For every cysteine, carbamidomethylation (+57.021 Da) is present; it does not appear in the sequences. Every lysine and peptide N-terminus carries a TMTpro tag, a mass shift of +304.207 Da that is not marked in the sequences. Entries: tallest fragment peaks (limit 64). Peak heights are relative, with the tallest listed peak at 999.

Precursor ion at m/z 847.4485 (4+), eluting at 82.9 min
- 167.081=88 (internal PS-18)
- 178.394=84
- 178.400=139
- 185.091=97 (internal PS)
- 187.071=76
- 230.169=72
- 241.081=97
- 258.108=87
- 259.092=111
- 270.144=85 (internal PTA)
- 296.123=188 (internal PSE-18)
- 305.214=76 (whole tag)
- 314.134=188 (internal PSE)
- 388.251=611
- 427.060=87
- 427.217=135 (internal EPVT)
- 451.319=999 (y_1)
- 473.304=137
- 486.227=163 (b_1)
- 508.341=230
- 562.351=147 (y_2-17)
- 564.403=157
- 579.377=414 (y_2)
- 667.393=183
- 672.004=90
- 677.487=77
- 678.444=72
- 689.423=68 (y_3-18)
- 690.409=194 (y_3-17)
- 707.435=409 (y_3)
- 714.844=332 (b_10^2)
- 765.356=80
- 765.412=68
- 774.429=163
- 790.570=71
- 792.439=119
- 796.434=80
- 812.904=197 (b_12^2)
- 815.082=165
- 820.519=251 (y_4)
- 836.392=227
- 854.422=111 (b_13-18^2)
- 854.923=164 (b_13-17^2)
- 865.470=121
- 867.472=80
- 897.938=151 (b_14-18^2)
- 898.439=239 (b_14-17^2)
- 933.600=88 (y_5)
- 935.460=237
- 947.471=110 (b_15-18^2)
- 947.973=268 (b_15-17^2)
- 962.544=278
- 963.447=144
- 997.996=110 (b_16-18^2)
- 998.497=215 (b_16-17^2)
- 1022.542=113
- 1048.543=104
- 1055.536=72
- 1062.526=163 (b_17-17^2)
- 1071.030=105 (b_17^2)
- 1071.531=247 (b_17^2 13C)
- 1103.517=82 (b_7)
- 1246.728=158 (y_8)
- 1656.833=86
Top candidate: T(ph)PPTANHPVEPVTSVTQPSELLQQK
Confidence: probable
Modifications: phosphorylation on T1
Theoretical neutral mass: 3385.7780 Da
Precursor mass error: -3.9 ppm
Share of listed intensity explained: 58%
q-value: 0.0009
Precursor neutral mass: 3385.765 Da
Order taken from the database: P2-H7, P8-E10, P11-V12, T13-Q17, P18-E20

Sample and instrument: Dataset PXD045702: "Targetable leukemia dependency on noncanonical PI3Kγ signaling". This sample is of Homo sapiens origin. Conditions of this sample: extract: phosphopeptide enrichment (Fe-NTA). The digesting enzyme was trypsin. MS/MS on Orbitrap Fusion Lumos, fragmentation by HCD.